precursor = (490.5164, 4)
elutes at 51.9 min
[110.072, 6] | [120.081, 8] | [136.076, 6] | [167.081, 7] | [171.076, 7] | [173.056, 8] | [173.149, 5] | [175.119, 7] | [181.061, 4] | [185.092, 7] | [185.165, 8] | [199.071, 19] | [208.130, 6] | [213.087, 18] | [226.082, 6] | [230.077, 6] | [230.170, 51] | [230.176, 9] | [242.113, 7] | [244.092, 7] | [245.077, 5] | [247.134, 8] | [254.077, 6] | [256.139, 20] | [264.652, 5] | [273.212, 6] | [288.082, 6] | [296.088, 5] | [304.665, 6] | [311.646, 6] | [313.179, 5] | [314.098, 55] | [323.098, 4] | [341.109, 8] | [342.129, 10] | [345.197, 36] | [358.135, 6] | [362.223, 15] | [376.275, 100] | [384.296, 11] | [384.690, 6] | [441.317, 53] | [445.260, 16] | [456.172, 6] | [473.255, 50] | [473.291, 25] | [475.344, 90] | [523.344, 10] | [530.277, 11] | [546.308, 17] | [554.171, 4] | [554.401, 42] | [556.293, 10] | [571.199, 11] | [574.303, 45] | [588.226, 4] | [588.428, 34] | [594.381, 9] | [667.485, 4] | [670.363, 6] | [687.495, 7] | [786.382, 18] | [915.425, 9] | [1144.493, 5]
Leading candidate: [TMT6plex]-DQTPDENDQVIVK[TMT6plex]
Chance of being right: 99%
Close rivals: none close
Modifications: a TMT 6/10/11-plex tag on the N-terminus and a TMT 6/10/11-plex tag on K13; Elemental formula: C78[13C]8H141N19[15N]2O30; Error: +0.1 ppm; Cleavages seen: 10 of 12; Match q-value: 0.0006
Ions assigned: 185.092 -> int. PD-CO | 213.087 -> int. PD | 226.082 -> int. EN-H2O | 230.077 -> int. ND | 230.170 -> intact tag | 244.092 -> int. EN | 245.077 -> int. DE | 342.129 -> int. PDE | 345.197 -> b1 | 358.135 -> int. NDQ | 376.275 -> y1 | 445.260 -> a2 | 456.172 -> int. PDEN | 473.255 -> b2 | 475.344 -> y2 | 546.308 -> a3 | 556.293 -> b3-H2O | 571.199 -> int. PDEND | 574.303 -> b3 | 588.428 -> y3 | 687.495 -> y4 | 786.382 -> b5 | 915.425 -> b6 | 1144.493 -> b8

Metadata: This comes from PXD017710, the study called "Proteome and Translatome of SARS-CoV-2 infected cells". The sample derives from Homo sapiens. The sample: run type: fraction series; material: cells; fraction: 1. Protease: trypsin. Spectra were acquired by HCD fragmentation; the instrument was Q Exactive HF.